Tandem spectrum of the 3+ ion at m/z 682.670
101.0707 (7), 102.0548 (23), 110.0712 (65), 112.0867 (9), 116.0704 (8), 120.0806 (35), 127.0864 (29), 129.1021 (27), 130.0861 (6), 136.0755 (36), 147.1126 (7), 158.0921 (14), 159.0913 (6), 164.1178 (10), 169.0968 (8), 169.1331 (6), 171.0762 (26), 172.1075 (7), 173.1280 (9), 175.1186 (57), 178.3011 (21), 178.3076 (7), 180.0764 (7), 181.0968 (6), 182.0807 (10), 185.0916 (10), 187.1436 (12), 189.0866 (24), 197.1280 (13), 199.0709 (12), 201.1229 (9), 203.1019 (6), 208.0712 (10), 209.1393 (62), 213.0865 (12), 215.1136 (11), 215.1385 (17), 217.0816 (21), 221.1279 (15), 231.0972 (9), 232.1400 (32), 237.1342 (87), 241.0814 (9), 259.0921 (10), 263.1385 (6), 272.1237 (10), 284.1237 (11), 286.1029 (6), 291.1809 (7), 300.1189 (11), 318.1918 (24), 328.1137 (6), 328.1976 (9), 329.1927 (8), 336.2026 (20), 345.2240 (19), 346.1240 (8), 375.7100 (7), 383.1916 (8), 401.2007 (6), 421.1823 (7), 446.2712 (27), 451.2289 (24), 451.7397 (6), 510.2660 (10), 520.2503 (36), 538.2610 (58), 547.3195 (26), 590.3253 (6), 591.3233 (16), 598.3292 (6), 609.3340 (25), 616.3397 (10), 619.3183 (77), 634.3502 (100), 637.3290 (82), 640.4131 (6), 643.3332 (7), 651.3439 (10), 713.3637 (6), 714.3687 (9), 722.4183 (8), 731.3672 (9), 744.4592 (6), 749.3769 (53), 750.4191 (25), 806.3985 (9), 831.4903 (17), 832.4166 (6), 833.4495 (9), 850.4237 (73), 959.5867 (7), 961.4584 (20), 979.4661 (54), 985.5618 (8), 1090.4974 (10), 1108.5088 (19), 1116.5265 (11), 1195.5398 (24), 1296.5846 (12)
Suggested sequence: HVVDSVLTSEETDSTTLGR - 99%
Mods: none; Chemical formula: C84H140N24O35; Theoretical neutral mass: 2044.9913 Da; Intensity explained: 75%; Precursor neutral mass: 2044.988 Da; Residues whose order the peaks leave open: H1-V2
Ion assignments:
- y6, 634.35
- b2, 237.13
- b6, 637.33
- b6-H2O, 619.32
- y8, 850.42
- imm H, 110.07
- a2, 209.14
- b5, 538.26
- y1, 175.12
- y9, 979.47
- y7, 749.38
- b5-H2O, 520.25
- y2, 232.14
- y4, 446.27
- internal-TS-H2O, 171.08
- y5, 547.32
- a6, 609.33
- b7, 750.42
- b4, 451.23
- y11, 1195.54
- b3-H2O, 318.19
- internal-TS, 189.09
- imm E, 102.05
- internal-SE, 217.08
- b3, 336.20
- y9-H2O, 961.46
- y3, 345.22
- y10, 1108.51
- internal-LT, 215.14
- y1-NH3, 158.09
- internal-LT-H2O, 197.13
- internal-ET-H2O, 213.09
- internal-SE-H2O, 199.07
- internal-LT-CO, 187.14
- y12, 1296.58
- y2-NH3, 215.11
- y6-H2O, 616.34
- internal-EE, 259.09
- internal-TT-H2O, 185.09
- y10-H2O, 1090.50
- a5, 510.27
- imm R-NH3, 112.09
- b8-H2O, 833.45
- y7-H2O, 731.37
- y3-NH3, 328.20
- internal-ET, 231.10
- internal-EE-H2O, 241.08
- a7, 722.42
- internal-SEE, 346.12
- b7^2, 375.71
- internal-SEE-H2O, 328.11
- internal-TT, 203.10
- internal-VVDS, 401.20
- y8-H2O, 832.42

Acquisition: organism=Scylla paramamosain. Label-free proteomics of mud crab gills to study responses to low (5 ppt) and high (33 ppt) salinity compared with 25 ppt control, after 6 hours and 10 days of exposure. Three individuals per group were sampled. Digestion of the proteins employed trypsin. Instrument used: Orbitrap Fusion Lumos. Fragmentation used: HCD.